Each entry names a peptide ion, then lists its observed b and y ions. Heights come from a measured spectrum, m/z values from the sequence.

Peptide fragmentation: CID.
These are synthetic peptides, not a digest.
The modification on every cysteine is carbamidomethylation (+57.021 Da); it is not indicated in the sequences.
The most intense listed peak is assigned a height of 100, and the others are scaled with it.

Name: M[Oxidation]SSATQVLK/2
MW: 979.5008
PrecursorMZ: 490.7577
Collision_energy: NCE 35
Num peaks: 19
147.113 9 y1
235.075 53 b2
244.166 1 y4^2
260.197 24 y2
294.689 1 y5^2
322.107 7 b3
330.208 1 y6^2
359.265 15 y3
373.724 1 y7^2
393.144 5 b4
417.240 3 y8^2
494.192 1 b5
588.372 36 y5
622.250 3 b6
659.409 55 y6
721.319 12 b7
746.441 100 y7
833.473 16 y8
834.403 25 b8

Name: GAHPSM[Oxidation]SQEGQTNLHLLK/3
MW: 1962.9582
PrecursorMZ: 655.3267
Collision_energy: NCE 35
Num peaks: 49
225.608 1 b5^2
255.674 1 y4^2
260.197 4 y2
266.125 14 b3
299.126 1 b6^2
312.216 1 y5^2
342.642 3 b7^2
363.178 1 b4
369.237 1 y6^2
373.281 8 y3
406.671 5 b8^2
419.761 3 y7^2
450.210 2 b5
471.193 5 b9^2
483.790 2 y8^2
499.703 4 b10^2
510.340 14 y4
512.301 12 y9^2
563.733 7 b11^2
576.822 2 y10^2
597.245 7 b6
614.257 3 b12^2
623.424 9 y5
671.278 3 b13^2
684.277 3 b7
684.367 3 y12^2
727.820 5 b14^2
737.467 12 y6
757.885 1 y13^2
796.350 11 b15^2
801.401 4 y14^2
812.336 8 b8
838.515 22 y7
849.928 100 y15^2
852.892 23 b16^2
909.434 35 b17^2
918.457 4 y16^2
941.378 9 b9
953.976 1 y17^2
966.573 5 y8
998.400 3 b10
1023.595 12 y9
1126.458 2 b11
1152.637 5 y10
1227.506 1 b12
1280.696 1 y11
1341.549 1 b13
1367.728 1 y12
1454.633 1 b14

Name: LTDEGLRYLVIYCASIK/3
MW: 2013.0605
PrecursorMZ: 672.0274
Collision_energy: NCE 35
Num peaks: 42
215.139 2 b2
260.197 3 y2
330.166 1 b3
347.229 8 y3
371.184 8 y6^2
393.211 2 b7^2
418.266 7 y4
427.726 22 y7^2
459.209 4 b4
474.743 5 b8^2
477.260 9 y8^2
516.230 3 b5
531.285 43 b9^2
533.802 4 y9^2
578.297 34 y5
580.819 100 b10^2
615.334 6 y10^2
629.314 9 b6
637.361 59 b11^2
693.384 8 y11^2
718.893 18 b12^2
741.360 85 y6
749.926 4 y12^2
778.437 15 y13^2
785.415 9 b7
798.908 5 b13^2
834.427 18 b14^2
842.958 5 y14^2
854.444 84 y7
877.943 15 b15^2
900.472 51 y15^2
934.485 16 b16^2
948.479 7 b8
950.995 6 y16^2
953.512 39 y8
1061.563 16 b9
1066.597 5 y9
1160.631 21 b10
1229.660 1 y10
1273.715 5 b11
1385.761 1 y11
1436.778 1 b12

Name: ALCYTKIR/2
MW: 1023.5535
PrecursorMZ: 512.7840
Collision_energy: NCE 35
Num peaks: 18
175.119 5 y1
185.128 4 b2
259.176 1 y4^2
288.203 7 y2
340.708 1 y5^2
345.159 12 b3
369.186 1 b6^2
416.298 8 y3
420.723 100 y6^2
477.266 15 y7^2
508.222 1 b4
517.346 12 y4
609.270 2 b5
680.409 41 y5
737.365 1 b6
840.440 41 y6
850.449 6 b7
953.524 1 y7

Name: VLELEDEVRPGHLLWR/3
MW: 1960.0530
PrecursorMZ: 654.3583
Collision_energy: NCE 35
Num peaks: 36
213.160 5 b2
237.645 1 y3^2
294.187 1 y4^2
342.202 4 b3
361.198 1 y2
362.716 1 y5^2
439.753 1 y7^2
455.286 2 b4
474.282 1 y3
517.804 6 y8^2
542.288 2 b9^2
567.338 6 y9^2
584.329 3 b5
587.366 1 y4
619.325 1 b11^2
631.859 4 y10^2
687.854 1 b12^2
689.373 13 y11^2
699.356 1 b6
724.425 1 y5
744.396 2 b13^2
753.894 26 y12^2
781.447 1 y6
800.938 1 b14^2
810.436 35 y13^2
828.399 1 b7
874.958 100 y14^2
878.500 4 y7
893.978 1 b15^2
927.467 1 b8
931.500 11 y15^2
1034.601 1 y8
1083.568 1 b9
1133.669 1 y9
1180.621 1 b10
1237.642 1 b11

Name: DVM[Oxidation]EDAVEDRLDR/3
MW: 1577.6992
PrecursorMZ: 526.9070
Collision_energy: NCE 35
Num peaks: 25
175.119 1 y1
202.119 1 y3^2
215.103 7 b2
280.169 1 y4^2
290.146 1 y2
337.683 2 y5^2
362.138 4 b3
402.204 2 y6^2
451.738 5 y7^2
487.257 5 y8^2
491.181 4 b4
544.770 8 y9^2
559.331 1 y4
606.208 1 b5
609.291 23 y10^2
674.358 2 y5
677.245 1 b6
682.809 100 y11^2
702.801 1 b12^2
732.343 1 y12^2
776.313 1 b7
803.401 1 y6
902.469 1 y7
905.356 1 b8
973.506 1 y8

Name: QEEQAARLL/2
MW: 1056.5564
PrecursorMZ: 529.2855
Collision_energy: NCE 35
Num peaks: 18
245.186 19 y2
258.108 15 b2
336.214 4 y6^2
387.151 9 b3
401.287 59 y3
407.196 13 b7^2
463.738 47 b8^2
465.256 3 y8^2
472.324 100 y4
515.210 6 b4
543.361 48 y5
586.247 4 b5
657.284 6 b6
671.420 13 y6
800.462 18 y7
813.385 11 b7
926.469 2 b8
929.505 1 y8

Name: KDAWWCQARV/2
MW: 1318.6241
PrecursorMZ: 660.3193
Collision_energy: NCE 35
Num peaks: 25
244.129 9 b2
274.187 5 y2
315.166 6 b3
317.160 1 y5^2
344.166 1 b5^2
345.224 6 y3
410.200 1 y6^2
424.181 1 b6^2
473.283 16 y4
488.211 1 b7^2
501.246 14 b4
503.240 2 y7^2
538.758 2 y8^2
596.272 4 y9^2
601.780 54 b9^2
633.314 57 y5
687.325 10 b5
819.393 100 y6
847.356 6 b6
975.414 5 b7
1005.472 36 y7
1046.451 7 b8
1076.509 46 y8
1191.536 55 y9
1202.552 1 b9

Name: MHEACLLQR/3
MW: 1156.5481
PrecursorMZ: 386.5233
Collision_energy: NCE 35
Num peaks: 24
152.092 1 y2^2
175.119 14 y1
199.578 4 b3^2
208.634 18 y3^2
235.097 1 b4^2
265.176 12 y4^2
269.107 3 b2
303.178 70 y2
315.112 37 b5^2
345.192 5 y5^2
371.654 92 b6^2
380.710 1 y6^2
398.149 1 b3
416.262 100 y3
428.196 68 b7^2
469.186 4 b4
492.225 6 b8^2
513.761 2 y8^2
529.346 28 y4
629.217 23 b5
689.376 1 y5
742.301 21 b6
855.385 1 b7
889.456 1 y7

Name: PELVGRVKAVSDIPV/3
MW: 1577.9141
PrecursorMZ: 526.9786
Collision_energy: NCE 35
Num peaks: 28
215.139 29 y2
227.103 2 b2
328.223 1 y3
340.187 2 b3
376.227 1 b7^2
439.255 2 b4
440.274 1 b8^2
496.277 1 b5
542.330 1 y10^2
568.843 1 b11^2
570.840 1 y11^2
620.375 1 y12^2
626.356 7 b12^2
629.350 1 y6
652.378 1 b6
676.917 2 y13^2
682.898 100 b13^2
700.388 1 y7
731.425 1 b14^2
741.438 1 y14^2
751.446 3 b7
828.483 1 y8
879.541 1 b8
927.551 1 y9
950.578 1 b9
1049.647 1 b10
1136.679 1 b11
1140.674 1 y11

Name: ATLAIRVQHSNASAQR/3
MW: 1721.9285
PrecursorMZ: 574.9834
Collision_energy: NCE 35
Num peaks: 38
173.092 3 b2
175.119 2 y1
187.611 1 y3^2
231.127 1 y4^2
266.646 1 y5^2
286.176 5 b3
303.178 1 y2
313.703 1 b6^2
323.667 1 y6^2
357.213 7 b4
367.183 1 y7^2
374.215 4 y3
427.266 13 b8^2
461.247 15 y4
470.297 1 b5
499.742 1 y9^2
532.284 19 y5
549.276 6 y10^2
596.333 11 b11^2
626.398 5 b6
631.852 10 b12^2
646.327 34 y6
675.368 20 b13^2
683.869 53 y12^2
725.467 7 b7
733.359 45 y7
774.916 5 b15^2
775.929 100 y14^2
826.453 5 y15^2
853.525 27 b8
870.418 9 y8
990.584 3 b9
998.476 1 y9
1077.616 1 b10
1097.545 1 y10
1191.659 1 b11
1262.696 1 b12
1349.728 1 b13